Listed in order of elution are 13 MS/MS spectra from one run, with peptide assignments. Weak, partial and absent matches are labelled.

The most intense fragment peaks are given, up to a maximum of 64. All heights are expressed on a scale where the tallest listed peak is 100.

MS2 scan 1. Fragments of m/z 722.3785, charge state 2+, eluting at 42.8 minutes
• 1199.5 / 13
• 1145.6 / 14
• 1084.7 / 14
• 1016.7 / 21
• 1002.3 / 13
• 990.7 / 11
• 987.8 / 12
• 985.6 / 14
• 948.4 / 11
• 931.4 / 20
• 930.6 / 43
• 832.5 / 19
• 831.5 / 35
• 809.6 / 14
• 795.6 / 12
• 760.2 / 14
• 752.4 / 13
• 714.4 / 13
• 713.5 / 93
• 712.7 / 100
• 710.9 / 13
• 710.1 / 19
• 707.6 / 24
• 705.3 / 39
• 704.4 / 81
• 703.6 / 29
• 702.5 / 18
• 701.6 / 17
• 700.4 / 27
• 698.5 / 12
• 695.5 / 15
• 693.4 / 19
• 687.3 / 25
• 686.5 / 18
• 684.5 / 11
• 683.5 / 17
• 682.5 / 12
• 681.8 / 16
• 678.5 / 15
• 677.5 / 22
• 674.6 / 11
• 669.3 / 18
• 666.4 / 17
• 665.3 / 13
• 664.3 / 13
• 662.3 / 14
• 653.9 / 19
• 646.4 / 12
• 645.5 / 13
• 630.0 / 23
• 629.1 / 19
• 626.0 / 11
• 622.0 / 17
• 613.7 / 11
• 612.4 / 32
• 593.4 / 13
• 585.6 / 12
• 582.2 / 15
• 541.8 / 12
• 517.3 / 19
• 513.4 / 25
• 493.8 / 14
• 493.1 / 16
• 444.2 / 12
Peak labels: 513.4 is b5, 517.3 is y5, 612.4 is b6, 622.0 is y13^2+, 645.5 is y7, 683.5 is b7, 712.7 is prec-18^2+, 831.5 is y9, 832.5 is y9 iso1, 930.6 is y10, 931.4 is y10 iso1
Suggested sequence: LSLQAVADGAGTDPK with an M+1 precursor
Conf.: very strong, 99%
Order not shown by the fragments: L1-S2, L3-A5, G9-A10, G11-K15

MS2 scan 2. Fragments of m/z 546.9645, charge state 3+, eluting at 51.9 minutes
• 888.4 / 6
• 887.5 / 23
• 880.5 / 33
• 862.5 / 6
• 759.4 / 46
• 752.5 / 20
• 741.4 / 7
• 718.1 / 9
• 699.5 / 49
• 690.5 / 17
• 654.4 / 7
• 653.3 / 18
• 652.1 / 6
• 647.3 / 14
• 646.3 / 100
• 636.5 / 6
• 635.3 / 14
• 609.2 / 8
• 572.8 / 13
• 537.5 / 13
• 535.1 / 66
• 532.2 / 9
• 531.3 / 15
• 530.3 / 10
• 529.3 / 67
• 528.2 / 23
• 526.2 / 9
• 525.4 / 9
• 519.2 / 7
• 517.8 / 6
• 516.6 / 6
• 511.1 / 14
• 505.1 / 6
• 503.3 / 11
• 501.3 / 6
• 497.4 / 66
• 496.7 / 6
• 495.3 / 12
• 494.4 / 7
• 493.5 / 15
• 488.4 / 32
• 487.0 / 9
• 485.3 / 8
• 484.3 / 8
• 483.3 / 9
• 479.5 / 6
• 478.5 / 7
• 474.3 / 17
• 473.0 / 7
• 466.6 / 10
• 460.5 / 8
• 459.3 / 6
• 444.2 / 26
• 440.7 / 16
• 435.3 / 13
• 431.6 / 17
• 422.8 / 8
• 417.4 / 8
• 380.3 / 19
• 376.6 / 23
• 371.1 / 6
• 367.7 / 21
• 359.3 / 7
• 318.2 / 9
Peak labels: 380.3 is y7^2+, 440.7 is b9^2+, 444.2 is y8^2+, 474.3 is y4, 488.4 is b10-18^2+, 495.3 is b5, 497.4 is b10^2+, 531.3 is y5, 572.8 is y11^2+, 635.3 is b7-18, 636.5 is b7-18 iso1, 646.3 is y6, 647.3 is y6 iso1, 653.3 is b7, 654.4 is b7 iso1, 699.5 is y14^2+, 741.4 is y7-18, 752.5 is b8, 759.4 is y7, 862.5 is b9-18, 880.5 is b9, 887.5 is y8, 888.4 is y8 iso1
Suggested sequence: QIPGVGTVQLN(+0.98)GGLER
Conf.: very strong, 98%
Precursor error: -1.2 ppm | Order not shown by the fragments: Q1-I2, P3-V5, G6-T7, G13-R16

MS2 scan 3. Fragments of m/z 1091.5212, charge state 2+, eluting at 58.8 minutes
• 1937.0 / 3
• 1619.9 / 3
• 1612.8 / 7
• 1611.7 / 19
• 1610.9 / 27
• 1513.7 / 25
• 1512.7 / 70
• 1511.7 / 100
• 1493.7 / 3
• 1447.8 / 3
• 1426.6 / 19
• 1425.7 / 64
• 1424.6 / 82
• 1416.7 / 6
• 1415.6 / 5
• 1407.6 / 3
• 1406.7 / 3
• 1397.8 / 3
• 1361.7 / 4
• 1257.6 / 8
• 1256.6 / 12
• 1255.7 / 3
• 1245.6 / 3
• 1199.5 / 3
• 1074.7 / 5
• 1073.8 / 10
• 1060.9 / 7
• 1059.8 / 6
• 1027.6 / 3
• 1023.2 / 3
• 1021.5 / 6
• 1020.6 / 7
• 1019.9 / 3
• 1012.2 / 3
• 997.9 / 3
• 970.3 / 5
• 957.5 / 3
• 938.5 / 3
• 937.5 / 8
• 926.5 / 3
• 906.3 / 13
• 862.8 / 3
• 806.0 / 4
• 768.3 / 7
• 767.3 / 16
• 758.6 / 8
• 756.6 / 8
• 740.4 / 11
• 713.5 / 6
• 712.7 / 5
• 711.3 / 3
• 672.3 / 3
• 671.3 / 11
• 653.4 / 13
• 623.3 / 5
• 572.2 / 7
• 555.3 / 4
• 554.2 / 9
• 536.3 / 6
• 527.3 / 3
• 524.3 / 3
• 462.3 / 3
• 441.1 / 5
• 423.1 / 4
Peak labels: 441.1 is b4-18, 462.3 is y4, 554.2 is b5-18, 572.2 is b5, 653.4 is b6-18, 671.3 is b6, 672.3 is b6 iso1, 712.7 is y14^2+, 740.4 is b7-18, 756.6 is y15^2+, 758.6 is b7, 767.3 is y7, 768.3 is y7 iso1, 806.0 is y16^2+, 906.3 is y18^2+, 926.5 is b9, 937.5 is y9, 938.5 is y9 iso1, 1199.5 is y11, 1245.6 is b12, 1256.6 is y12, 1257.6 is y12 iso1, 1406.7 is y14-18, 1415.6 is b14, 1424.6 is y14, 1425.7 is y14 iso1, 1493.7 is y15-18, 1511.7 is y15, 1512.7 is y15 iso1, 1610.9 is y16, 1611.7 is y16 iso1, 1619.9 is b16, 1937.0 is b19
Suggested sequence: ELESIVSPAGDM(+15.99)GLGFTSEAR
Conf.: very strong, 99%
Precursor error: +0.9 ppm | Order not shown by the fragments: E1-E3, S4-I5, P8-A9, D11-M12, G13-L14, G15-F16, S18-E19, A20-R21

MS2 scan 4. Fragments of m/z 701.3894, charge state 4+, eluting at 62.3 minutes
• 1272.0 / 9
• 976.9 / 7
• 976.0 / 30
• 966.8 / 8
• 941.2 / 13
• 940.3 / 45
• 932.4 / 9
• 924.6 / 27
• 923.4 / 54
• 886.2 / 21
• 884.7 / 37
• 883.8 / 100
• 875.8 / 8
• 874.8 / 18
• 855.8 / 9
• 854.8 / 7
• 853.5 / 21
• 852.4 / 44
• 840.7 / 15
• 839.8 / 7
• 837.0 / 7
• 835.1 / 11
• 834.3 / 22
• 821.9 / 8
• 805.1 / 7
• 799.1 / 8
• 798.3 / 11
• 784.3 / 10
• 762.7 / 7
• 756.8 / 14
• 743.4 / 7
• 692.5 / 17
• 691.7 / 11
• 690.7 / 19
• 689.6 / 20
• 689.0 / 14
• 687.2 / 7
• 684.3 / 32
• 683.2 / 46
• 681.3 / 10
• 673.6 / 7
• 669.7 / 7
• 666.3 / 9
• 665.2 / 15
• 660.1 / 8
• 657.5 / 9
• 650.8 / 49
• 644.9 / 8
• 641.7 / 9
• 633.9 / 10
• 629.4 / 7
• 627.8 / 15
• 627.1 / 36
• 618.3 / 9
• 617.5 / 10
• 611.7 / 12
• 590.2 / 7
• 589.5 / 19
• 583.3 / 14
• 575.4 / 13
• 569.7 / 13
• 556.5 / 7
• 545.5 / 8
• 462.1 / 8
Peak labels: 575.4 is y5, 583.3 is b11^2+, 633.9 is b12^2+, 683.2 is y14^2+, 689.6 is y6, 798.3 is b16^2+, 852.4 is y7, 853.5 is y7 iso1, 883.8 is b19^2+, 923.4 is y8, 924.6 is y8 iso1, 940.3 is b20^2+, 976.0 is b21^2+, 1272.0 is b26^2+
Suggested sequence: IGLPVVVRPAYTLGGTGGGIAYNGEELK with an M+1 precursor
Conf.: strong, 90%
Order not shown by the fragments: I1-Y11, L13-G14, G15-T16, G24-E26, L27-K28

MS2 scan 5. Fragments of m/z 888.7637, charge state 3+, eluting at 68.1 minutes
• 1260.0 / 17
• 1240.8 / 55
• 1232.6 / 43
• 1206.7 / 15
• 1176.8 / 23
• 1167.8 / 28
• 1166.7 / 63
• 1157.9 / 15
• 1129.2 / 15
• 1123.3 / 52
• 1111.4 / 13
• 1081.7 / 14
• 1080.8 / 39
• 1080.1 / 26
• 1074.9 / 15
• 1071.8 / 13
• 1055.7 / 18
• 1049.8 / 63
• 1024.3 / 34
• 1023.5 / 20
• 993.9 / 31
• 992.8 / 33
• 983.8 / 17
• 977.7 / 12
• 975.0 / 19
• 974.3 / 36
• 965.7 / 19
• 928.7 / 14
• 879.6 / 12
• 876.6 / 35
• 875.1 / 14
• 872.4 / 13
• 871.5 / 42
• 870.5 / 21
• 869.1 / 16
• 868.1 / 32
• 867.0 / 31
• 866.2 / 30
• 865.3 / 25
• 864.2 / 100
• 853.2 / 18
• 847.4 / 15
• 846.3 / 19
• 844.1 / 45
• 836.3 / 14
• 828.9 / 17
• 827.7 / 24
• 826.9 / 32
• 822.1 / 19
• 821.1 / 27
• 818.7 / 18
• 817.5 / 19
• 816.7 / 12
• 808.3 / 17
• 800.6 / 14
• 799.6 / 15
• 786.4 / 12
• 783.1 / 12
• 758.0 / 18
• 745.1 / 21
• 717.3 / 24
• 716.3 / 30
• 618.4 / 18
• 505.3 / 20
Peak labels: 505.3 is y4, 618.4 is y5, 716.3 is y12^2+, 745.1 is y13^2+, 808.3 is b7, 844.1 is b15^2+, 846.3 is y7-18, 864.2 is y7 or y15^2+, 928.7 is y16^2+, 974.3 is b17^2+, 992.8 is y17^2+, 1023.5 is b18^2+, 1049.8 is y18^2+, 1080.1 is b19^2+, 1123.3 is y19^2+, 1166.7 is y20^2+, 1232.6 is b11
Suggested sequence: ALFSFLEEHTGPQDNIM(+15.99)VINDEK with an M+1 precursor
Conf.: very strong, 99%
Order not shown by the fragments: A1-F3, E8-T10, P12-N15, I16-M17, N20-K23

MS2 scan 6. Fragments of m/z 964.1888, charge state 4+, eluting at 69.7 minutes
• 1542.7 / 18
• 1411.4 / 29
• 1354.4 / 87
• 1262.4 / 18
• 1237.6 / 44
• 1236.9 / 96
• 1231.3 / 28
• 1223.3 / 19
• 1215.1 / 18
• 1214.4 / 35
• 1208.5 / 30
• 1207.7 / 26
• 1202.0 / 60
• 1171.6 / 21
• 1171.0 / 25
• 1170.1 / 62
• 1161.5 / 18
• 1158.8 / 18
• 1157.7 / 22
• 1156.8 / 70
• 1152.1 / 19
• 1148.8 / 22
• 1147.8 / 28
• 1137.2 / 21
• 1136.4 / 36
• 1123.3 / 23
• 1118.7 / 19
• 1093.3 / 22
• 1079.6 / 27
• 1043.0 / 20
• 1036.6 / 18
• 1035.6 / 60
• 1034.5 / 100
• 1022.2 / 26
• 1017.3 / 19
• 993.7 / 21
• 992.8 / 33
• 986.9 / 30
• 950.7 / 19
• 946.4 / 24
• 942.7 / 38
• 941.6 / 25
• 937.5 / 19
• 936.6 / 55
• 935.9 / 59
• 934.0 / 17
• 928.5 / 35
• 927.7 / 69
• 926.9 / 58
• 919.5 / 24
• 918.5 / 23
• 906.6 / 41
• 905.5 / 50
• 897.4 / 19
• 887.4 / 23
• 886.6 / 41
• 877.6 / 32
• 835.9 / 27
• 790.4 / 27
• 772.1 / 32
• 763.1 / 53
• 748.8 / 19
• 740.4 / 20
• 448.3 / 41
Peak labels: 448.3 is y4, 790.4 is y7, 905.5 is y8, 934.0 is y25^3+, 936.6 is b16^2+, 986.9 is b17^2+, 1034.5 is y9, 1035.6 is y9 iso1, 1147.8 is y10, 1148.8 is y10 iso1, 1262.4 is y11 or y23^2+
Suggested sequence: DVSEN(+0.98)TEYDKM(+15.99)TIQTVTADSITMDIEDNDITLSK with an M+1 precursor
Conf.: very weak, 35%
Alternatives: DVSENTEYDKM(+15.99)TIQTVTADSITMDIEDN(+0.98)DITLSK with an M+1 precursor - very weak, 20%; DVSENTEYDKM(+15.99)TIQTVTADSITMDIEDNDITLSK with an M+2 precursor - very weak, 20%; DVSENTEYDKM(+15.99)TIQ(+0.98)TVTADSITMDIEDNDITLSK with an M+1 precursor - very weak, 15%

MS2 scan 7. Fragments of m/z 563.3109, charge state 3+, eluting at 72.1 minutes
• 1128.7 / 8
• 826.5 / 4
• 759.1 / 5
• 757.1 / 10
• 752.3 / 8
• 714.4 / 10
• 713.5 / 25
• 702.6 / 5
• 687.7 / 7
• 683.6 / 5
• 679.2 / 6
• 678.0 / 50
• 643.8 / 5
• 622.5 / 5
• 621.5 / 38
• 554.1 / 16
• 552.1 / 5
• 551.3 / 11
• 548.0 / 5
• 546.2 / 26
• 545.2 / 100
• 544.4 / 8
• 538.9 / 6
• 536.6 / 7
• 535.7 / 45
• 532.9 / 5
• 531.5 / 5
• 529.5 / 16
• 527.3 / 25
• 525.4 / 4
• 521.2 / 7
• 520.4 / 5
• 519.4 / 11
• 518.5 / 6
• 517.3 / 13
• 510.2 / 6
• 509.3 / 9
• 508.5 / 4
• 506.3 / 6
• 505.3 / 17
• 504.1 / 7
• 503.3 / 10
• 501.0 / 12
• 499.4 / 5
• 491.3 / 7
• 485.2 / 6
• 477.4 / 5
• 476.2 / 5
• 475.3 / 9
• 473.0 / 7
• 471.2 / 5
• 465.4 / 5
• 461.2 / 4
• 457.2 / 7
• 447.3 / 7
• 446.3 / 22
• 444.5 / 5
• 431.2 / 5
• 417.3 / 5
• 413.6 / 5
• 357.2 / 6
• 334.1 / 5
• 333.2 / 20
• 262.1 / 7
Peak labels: 262.1 is y2, 333.2 is y3, 446.3 is y4, 447.3 is y4 iso1, 501.0 is b9^2+, 529.5 is b10^2+, 538.9 is y10^2+, 621.5 is b12^2+, 678.0 is b13^2+, 713.5 is b14^2+, 757.1 is b15^2+, 1128.7 is b11
Suggested sequence: AIQANIEM(+15.99)LGALLASR with an M+1 precursor
Conf.: strong, 85%
Alternatives: anything else - very weak, 15%
Order not shown by the fragments: A1-I6, E7-L9

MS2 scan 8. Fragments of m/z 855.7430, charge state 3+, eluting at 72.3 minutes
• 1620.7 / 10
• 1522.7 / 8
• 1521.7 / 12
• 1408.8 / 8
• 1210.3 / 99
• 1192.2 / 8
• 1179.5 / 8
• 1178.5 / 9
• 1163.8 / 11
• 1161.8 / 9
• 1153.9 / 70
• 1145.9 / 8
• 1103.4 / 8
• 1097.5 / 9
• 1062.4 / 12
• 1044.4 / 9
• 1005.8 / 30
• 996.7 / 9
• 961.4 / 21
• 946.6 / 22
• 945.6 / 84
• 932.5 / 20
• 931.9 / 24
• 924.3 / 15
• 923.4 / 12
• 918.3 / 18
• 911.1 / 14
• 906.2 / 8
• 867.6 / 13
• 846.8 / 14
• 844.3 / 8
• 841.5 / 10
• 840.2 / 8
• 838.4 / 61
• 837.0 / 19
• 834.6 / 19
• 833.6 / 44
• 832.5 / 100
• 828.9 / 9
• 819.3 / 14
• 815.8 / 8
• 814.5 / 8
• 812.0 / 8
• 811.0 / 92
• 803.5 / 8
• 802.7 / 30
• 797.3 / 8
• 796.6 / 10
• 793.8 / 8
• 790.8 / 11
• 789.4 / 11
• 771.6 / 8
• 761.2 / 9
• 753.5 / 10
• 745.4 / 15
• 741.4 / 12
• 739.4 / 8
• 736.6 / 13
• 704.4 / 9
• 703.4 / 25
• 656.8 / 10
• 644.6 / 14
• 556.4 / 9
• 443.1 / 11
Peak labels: 443.1 is b4, 556.4 is b5, 644.6 is y11^2+, 703.4 is b6, 745.4 is y6, 793.8 is y14-18^2+, 811.0 is b14^2+, 814.5 is b7-18 or y7-18, 832.5 is y7 or b7, 867.6 is y15^2+ or b15^2+, 911.1 is b16^2+, 931.9 is y16^2+, 945.6 is y8, 946.6 is y8 iso1, 961.4 is b8, 996.7 is y17-18^2+, 1005.8 is y17^2+, 1062.4 is y18^2+, 1153.9 is b20^2+, 1210.3 is b21^2+, 1521.7 is b13, 1522.7 is b13 iso1, 1620.7 is b14
Suggested sequence: VEDVLFEESDDENVLSDEQLLK
Conf.: strong, 90%
Precursor error: +2.1 ppm | Order not shown by the fragments: V1-V4, S9-D11, E12-N13, L15-S16, D17-L20

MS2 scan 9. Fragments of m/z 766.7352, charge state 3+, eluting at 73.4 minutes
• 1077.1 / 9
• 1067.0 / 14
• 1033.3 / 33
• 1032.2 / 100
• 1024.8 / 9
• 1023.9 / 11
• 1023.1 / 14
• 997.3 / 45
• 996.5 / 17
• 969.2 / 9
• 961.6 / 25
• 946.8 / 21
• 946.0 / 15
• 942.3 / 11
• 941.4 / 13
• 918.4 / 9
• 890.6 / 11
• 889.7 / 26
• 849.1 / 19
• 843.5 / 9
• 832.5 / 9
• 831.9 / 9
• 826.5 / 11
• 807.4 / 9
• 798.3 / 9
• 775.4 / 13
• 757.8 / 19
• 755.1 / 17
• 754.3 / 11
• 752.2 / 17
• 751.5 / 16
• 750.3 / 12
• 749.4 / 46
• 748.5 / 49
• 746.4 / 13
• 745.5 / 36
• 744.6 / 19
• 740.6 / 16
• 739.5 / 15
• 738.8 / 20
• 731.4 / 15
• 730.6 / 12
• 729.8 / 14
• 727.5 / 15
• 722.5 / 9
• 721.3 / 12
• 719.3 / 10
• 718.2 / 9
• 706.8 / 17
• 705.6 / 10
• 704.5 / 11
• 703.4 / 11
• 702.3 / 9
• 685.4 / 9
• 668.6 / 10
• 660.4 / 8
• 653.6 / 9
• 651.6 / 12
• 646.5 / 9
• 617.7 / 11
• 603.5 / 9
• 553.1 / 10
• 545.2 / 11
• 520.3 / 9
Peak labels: 520.3 is b5, 646.5 is y6, 748.5 is b7, 775.4 is y7 or y14^2+, 826.5 is b15^2+, 831.9 is y15^2+, 889.7 is y16^2+, 961.6 is y9, 969.2 is b18^2+, 996.5 is y18^2+, 1032.2 is y19^2+
Suggested sequence: SM(+15.99)ATLDLDRLGFDAETLATIK with an M+1 precursor
Conf.: strong, 90%
Order not shown by the fragments: S1-M2, T4-L5, D8-F12, D13-E15, T16-A18, T19-K21

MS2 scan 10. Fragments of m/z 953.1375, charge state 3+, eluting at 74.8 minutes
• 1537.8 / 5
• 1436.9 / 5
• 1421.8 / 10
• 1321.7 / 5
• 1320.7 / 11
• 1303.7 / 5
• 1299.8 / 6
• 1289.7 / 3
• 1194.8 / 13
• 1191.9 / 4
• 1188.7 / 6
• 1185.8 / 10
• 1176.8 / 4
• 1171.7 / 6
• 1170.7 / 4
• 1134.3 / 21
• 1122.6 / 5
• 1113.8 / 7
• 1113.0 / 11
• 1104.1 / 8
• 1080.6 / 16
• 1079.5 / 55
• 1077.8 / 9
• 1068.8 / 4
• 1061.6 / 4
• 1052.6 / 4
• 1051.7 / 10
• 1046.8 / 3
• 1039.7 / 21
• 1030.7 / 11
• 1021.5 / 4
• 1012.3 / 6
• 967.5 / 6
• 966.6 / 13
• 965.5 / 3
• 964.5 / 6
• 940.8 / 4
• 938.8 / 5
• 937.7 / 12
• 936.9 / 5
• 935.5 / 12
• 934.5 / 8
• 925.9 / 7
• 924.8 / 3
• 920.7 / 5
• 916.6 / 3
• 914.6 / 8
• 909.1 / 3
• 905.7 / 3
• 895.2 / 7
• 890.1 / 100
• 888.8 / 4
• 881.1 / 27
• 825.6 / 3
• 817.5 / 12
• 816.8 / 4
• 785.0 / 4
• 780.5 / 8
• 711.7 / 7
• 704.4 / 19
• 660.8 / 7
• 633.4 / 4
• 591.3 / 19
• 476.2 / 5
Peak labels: 476.2 is y4, 591.3 is y5, 633.4 is b5, 660.8 is y12^2+, 704.4 is y6, 780.5 is b6, 785.0 is y14^2+, 817.5 is y7, 881.1 is y16-18^2+, 890.1 is y16^2+, 937.7 is y17-18^2+, 964.5 is y8, 965.5 is y8 iso1, 966.6 is b8, 967.5 is b8 iso1, 1030.7 is y19-18^2+, 1039.7 is y19^2+, 1051.7 is y9, 1052.6 is y9 iso1, 1061.6 is b9-18, 1077.8 is b19^2+, 1079.5 is b9, 1080.6 is b9 iso1, 1104.1 is y20-18^2+, 1113.0 is y20^2+, 1122.6 is y10, 1134.3 is b20^2+, 1176.8 is b10, 1185.8 is y21-18^2+, 1194.8 is y21^2+, 1289.7 is b11, 1303.7 is y12-17, 1320.7 is y12, 1321.7 is y12 iso1, 1421.8 is y13, 1436.9 is b12, 1537.8 is b13
Suggested sequence: IQEVYFGELPLM(+15.99)TPTASFIIN(+0.98)GDER
Conf.: very strong, 98%
Precursor error: +0.5 ppm | Order not shown by the fragments: I1-V4, G7-E8, P14-T15, G22-R25

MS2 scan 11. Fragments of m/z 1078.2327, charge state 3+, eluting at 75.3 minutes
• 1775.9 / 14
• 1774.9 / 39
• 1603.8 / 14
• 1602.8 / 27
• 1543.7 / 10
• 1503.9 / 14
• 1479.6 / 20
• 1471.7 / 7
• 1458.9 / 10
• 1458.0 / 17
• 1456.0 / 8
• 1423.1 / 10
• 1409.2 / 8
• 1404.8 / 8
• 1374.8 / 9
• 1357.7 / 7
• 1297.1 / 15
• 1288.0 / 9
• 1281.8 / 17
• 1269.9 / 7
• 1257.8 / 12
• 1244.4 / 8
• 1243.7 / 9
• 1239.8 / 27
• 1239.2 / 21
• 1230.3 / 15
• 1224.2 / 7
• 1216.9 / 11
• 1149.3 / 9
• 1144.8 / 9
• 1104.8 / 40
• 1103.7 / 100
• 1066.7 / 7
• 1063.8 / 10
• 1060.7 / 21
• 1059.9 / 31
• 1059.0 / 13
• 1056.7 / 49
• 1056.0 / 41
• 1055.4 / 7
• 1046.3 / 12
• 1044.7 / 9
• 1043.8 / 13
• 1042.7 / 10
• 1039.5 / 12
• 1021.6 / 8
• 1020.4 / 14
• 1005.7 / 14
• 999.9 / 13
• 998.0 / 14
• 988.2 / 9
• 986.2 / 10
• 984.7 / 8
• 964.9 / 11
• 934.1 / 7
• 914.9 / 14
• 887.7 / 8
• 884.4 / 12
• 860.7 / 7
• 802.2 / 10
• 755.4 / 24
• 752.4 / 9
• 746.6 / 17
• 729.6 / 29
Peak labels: 746.6 is y7, 755.4 is b7, 914.9 is y18^2+, 988.2 is y19^2+, 1056.0 is b20-18^2+, 1103.7 is y10, 1104.8 is y10 iso1, 1144.8 is b10, 1216.9 is y11, 1239.2 is y23^2+, 1243.7 is b23^2+, 1257.8 is b11, 1297.1 is y24^2+, 1404.8 is b12, 1423.1 is b27^2+, 1458.0 is y14 or y27-18^2+, 1479.6 is b28^2+, 1503.9 is b13, 1543.7 is b29^2+, 1602.8 is b14, 1603.8 is b14 iso1, 1774.9 is b16, 1775.9 is b16 iso1
Suggested sequence: VAELNLDPEYLM(+15.99)VVGDPGSIPFISTGLIQK with an M+1 precursor
Conf.: strong, 90%
Order not shown by the fragments: V1-L6, P8-Y10, G15-D16, P17-S19, P21-I23, S24-L27

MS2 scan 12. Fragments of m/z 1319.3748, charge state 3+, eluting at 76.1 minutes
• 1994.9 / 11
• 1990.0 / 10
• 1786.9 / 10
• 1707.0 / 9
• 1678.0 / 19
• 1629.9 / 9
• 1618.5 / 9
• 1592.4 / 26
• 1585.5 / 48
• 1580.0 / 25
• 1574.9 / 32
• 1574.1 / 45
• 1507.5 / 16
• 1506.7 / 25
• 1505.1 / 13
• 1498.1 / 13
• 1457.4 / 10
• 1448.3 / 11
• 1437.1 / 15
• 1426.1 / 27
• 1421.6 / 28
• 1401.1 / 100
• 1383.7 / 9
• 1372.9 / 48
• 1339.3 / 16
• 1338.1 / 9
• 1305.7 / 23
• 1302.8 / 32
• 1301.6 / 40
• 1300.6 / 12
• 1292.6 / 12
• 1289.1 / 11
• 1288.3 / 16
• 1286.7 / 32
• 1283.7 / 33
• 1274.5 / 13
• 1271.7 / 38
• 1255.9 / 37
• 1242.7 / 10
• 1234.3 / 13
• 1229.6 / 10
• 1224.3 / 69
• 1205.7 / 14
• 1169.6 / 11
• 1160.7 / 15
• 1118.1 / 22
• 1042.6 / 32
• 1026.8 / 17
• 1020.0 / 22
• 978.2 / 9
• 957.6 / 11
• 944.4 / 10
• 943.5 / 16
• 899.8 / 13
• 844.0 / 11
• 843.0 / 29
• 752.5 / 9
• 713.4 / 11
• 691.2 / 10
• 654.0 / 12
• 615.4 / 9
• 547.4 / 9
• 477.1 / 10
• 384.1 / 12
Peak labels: 615.4 is b12^2+, 943.5 is y9, 944.4 is y9 iso1, 1042.6 is y10, 1229.6 is b12, 1271.7 is y13, 1283.7 is b24-18^2+, 1292.6 is b24^2+, 1421.6 is b27^2+, 1506.7 is b29^2+, 1629.9 is y31^2+, 1786.9 is b17 or y34^2+
Suggested sequence: ALTPLSILPLPLEAYHGYDSLATFVGTAVTPVDADVAR with an M+2 precursor
Conf.: moderate, 70%
Alternatives: anything else - very weak, 30%

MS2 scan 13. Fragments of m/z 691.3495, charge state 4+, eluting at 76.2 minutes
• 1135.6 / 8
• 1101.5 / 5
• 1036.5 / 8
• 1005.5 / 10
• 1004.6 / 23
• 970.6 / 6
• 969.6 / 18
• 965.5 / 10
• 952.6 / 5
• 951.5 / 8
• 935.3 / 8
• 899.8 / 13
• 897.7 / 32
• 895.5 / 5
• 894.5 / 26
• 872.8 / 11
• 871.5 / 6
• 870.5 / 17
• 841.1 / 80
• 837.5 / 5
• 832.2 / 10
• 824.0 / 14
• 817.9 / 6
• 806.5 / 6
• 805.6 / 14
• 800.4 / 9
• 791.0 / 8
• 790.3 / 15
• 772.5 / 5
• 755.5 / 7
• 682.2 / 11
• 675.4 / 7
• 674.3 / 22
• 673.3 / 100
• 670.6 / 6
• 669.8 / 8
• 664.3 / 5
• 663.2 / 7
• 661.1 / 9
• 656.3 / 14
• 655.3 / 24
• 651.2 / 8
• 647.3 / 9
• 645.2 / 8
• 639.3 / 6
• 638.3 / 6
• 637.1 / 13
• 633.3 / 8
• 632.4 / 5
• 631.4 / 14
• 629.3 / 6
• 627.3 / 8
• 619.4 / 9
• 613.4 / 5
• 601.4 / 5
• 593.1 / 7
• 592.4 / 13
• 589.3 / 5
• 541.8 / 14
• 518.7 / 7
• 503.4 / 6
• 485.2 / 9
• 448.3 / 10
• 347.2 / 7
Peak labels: 347.2 is y3, 448.3 is y4, 541.8 is b10^2+, 592.4 is b11^2+, 755.5 is b7, 790.3 is y15^2+, 805.6 is b15-18^2+, 837.5 is y7, 841.1 is y16^2+, 870.5 is b8, 871.5 is b8 iso1, 894.5 is y8, 895.5 is y8 iso1, 897.7 is y17^2+, 899.8 is b17^2+, 951.5 is b9-18, 965.5 is y9, 969.6 is b9, 970.6 is b9 iso1, 1004.6 is y19^2+, 1036.5 is y10, 1135.6 is y11
Suggested sequence: VTLDNIVDVITDETVVAAGEM(+15.99)ITAEK
Conf.: strong, 90%
Precursor error: -9.2 ppm | Order not shown by the fragments: V1-V7, D12-V15, E20-I22, A24-K26

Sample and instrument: Sample conditions: run type: fraction series; organism: Methanosaeta and Candidatus Velamenicoccus archaeovorus (enrichment culture); material: cells; medium: methanogenic medium with limonene as carbon source; fraction: gel slice 02. Proteins were subjected to digestion with trypsin. Fragment spectra were generated by CID and measured on LTQ Orbitrap Velos. MS2 resolution: low (0.5 m/z tolerance).